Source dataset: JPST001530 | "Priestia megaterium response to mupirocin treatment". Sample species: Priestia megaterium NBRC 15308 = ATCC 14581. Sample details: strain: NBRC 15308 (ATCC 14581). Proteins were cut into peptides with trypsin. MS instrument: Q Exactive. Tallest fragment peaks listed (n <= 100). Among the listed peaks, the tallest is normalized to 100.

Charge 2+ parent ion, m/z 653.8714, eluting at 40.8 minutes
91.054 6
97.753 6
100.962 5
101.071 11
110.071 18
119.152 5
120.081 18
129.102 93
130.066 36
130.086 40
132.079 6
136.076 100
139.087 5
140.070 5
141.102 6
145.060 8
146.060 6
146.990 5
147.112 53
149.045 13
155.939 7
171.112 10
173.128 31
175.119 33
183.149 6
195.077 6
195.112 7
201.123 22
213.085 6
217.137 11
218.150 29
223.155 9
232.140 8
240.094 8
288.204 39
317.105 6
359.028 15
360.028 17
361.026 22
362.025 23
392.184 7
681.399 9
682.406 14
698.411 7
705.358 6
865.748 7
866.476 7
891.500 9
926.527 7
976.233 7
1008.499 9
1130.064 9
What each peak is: 136.08 = imm Y, 129.10 = y1-18, 147.11 = y1, 130.09 = y1-17, 218.15 = y2, 201.12 = y2-17, 101.07 = imm Q, 681.40 = b7-17, 698.41 = b7, 926.53 = b9, 392.18 = int. VEY
Best candidate: KGLGQTLVEYAK - fairly high
Theoretical neutral mass: 1305.7293 Da | Bond coverage: 4 of 11 | Protein match: Uncharacterized protein (BG04_1209, A0A0B6AVE8) | Species: Priestia megaterium